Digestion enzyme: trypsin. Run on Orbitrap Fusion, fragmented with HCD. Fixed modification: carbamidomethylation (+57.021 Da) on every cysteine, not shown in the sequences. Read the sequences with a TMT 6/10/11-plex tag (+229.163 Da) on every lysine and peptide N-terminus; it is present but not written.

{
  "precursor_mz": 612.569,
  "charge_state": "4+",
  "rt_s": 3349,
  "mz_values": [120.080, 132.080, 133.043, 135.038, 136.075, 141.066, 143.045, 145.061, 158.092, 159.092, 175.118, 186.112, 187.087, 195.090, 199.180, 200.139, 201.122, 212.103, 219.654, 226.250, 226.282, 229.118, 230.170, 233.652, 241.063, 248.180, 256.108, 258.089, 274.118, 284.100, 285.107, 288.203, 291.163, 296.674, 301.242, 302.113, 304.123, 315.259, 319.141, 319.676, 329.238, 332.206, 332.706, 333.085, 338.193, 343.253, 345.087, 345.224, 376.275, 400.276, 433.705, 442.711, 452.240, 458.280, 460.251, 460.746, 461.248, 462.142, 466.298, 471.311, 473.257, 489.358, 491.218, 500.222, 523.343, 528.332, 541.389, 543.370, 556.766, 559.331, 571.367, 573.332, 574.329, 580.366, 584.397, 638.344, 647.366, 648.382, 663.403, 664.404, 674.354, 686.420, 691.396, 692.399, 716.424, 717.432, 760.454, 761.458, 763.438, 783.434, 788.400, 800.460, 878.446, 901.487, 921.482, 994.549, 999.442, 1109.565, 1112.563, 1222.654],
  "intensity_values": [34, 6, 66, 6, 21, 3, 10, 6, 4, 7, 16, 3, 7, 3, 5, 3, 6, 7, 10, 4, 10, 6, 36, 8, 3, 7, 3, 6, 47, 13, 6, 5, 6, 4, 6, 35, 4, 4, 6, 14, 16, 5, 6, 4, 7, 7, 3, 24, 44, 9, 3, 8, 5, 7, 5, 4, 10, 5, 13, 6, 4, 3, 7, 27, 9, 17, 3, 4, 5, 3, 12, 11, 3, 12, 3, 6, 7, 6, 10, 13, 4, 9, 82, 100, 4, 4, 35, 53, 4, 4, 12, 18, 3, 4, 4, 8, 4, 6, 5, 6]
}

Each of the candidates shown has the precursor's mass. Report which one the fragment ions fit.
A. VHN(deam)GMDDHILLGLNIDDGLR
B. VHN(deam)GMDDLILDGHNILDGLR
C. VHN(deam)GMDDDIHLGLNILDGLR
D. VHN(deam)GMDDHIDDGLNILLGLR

Answer: B
Matching the b and y ions to the spectrum gives 13 for A, 20 for B, 16 for C and 12 for D.

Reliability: confident
Identified fragments: 158.09 = y1-NH3 | 175.12 = y1 | 230.17 = intact tag | 233.65 = b2 2+ | 288.20 = y2 | 291.16 = b3 2+ | 301.24 = a1 | 319.68 = b4 2+ | 329.24 = b1 | 345.22 = y3 | 433.71 = b6-H2O 2+ | 442.71 = b6 2+ | 460.25 = y4 | 460.75 = y8-NH3 2+ | 466.30 = b2 | 491.22 = b7-H2O 2+ | 500.22 = b7 2+ | 556.77 = b8 2+ | 573.33 = y5 | 638.34 = b4 | 686.42 = y6 | 783.43 = y7-NH3 | 800.46 = y7 | 994.55 = y9 | 999.44 = b7 | 1109.57 = y10 | 1222.65 = y11